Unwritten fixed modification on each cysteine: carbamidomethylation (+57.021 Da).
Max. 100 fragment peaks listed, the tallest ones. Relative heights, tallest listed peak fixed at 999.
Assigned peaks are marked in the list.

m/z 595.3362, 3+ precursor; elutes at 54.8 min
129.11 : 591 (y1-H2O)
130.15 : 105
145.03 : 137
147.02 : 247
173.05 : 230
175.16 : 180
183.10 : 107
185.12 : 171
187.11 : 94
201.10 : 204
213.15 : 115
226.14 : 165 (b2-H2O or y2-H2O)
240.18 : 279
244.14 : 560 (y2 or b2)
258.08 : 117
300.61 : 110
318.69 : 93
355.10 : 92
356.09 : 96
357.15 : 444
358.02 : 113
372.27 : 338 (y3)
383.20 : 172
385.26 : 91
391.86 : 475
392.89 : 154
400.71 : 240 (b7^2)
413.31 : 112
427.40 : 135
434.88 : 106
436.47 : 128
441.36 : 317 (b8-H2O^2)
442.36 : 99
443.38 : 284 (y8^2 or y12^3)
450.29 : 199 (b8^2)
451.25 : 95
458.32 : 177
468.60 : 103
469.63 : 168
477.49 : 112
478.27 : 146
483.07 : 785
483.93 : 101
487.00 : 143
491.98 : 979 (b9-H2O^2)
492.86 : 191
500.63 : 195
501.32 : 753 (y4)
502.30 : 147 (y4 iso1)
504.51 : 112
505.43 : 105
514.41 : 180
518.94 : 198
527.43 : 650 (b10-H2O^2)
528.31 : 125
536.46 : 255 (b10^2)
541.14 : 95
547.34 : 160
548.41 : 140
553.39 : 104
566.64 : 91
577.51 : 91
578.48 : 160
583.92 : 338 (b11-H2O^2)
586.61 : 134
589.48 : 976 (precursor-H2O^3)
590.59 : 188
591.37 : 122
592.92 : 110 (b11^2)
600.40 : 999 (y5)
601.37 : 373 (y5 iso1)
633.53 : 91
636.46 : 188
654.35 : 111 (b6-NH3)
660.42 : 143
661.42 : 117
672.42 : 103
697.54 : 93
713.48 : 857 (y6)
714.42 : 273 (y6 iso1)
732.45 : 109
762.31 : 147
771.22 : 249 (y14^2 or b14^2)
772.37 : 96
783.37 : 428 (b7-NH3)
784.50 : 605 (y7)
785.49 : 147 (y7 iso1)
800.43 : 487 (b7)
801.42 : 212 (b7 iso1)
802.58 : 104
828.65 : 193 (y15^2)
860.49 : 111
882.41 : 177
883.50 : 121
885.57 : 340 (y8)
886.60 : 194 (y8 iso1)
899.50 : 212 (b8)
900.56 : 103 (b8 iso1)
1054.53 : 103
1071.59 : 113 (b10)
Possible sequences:
1. QDGRLTEVTALVEKPK (confidence 0.99)
Modified residues: none
Elemental formula: C77H134N22O26
Monoisotopic mass: 1782.9840 Da
Precursor error: +1.6 ppm
Bonds covered: 8 of 15
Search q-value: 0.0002

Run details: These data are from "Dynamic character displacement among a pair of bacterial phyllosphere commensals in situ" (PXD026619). The study covers Rhizobium sp. Leaf68 and Sphingomonas sp. Leaf257. The peptides result from digestion with trypsin. For these measurements the instrument was Orbitrap Fusion and fragmentation was done by HCD. Fragment masses are of low resolution, good to about 0.5 m/z.